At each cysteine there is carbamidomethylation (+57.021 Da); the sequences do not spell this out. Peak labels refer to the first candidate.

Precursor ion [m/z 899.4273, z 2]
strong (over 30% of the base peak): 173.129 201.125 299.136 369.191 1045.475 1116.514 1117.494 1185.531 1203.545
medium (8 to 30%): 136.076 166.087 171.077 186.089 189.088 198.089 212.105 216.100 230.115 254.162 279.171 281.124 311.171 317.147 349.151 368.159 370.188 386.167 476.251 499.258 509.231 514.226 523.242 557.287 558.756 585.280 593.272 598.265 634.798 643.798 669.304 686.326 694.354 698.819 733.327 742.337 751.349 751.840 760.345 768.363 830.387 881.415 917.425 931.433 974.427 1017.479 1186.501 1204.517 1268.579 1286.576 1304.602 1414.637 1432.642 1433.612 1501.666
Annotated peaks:
y1 +F	166.087
y2 +L	279.171
b2 +GQ	186.089
b3 +Y	349.151
b5 +VH	585.280
b6 +T	686.326
b8 +GS	830.387
b9 +S	917.425
b10 +G	974.427
b11 +A	1045.475
b11 2+	523.242
b12 +A	1116.514
b12 2+	558.756
b13 +S	1203.545
b14 +T	1304.602
b15 +Q	1432.642
b16 2+ +S	760.345
y4-H2O	476.251
b6-NH3	669.304
b11-H2O 2+	514.226
b13-H2O	1185.531
b13-NH3	1186.501
b13-H2O 2+	593.272
b14-H2O	1286.576
b14-H2O 2+	643.798
b15-H2O	1414.637
b16-H2O	1501.666
b16-H2O 2+	751.349
b16-NH3 2+	751.840
a5	557.287
a11	1017.479
int(ST-H2O)	171.077
int(SL-CO)	173.129
int(ST)	189.088
int(QS-H2O)	198.089
int(SL)	201.125
int(TQ-H2O)	212.105
int(QS)	216.100
int(TQ)	230.115
int(STQ-H2O)	299.136
int(STQ)	317.147
Y immonium	136.076
Potential peptides:
- GQYVHTGSSGAASTQSLF, probability 0.90
Formula: C77H116N22O28
Precursor mass error: +4.0 ppm
Share of listed intensity explained: 74%
Bonds covered: 14 of 17
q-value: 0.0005
Protein: Fructose-bisphosphate aldolase B (ALDOB, P05062)
Precursor neutral mass: 1796.840 Da
Specificity: one end was not made by the enzyme
Residues the ladder does not order: G1-Q2, V4-H5, G7-S8

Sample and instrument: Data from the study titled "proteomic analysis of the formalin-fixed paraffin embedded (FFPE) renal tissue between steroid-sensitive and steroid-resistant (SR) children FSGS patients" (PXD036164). The sample was sourced from Homo sapiens. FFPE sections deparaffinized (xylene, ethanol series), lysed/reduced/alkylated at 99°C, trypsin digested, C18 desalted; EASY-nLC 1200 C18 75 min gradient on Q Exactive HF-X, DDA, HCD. Sample conditions: material: kidney biopsy, formalin-fixed paraffin-embedded; clinical group: focal segmental glomerulosclerosis (children). The sample was digested using trypsin. Tandem mass spectra were obtained by HCD.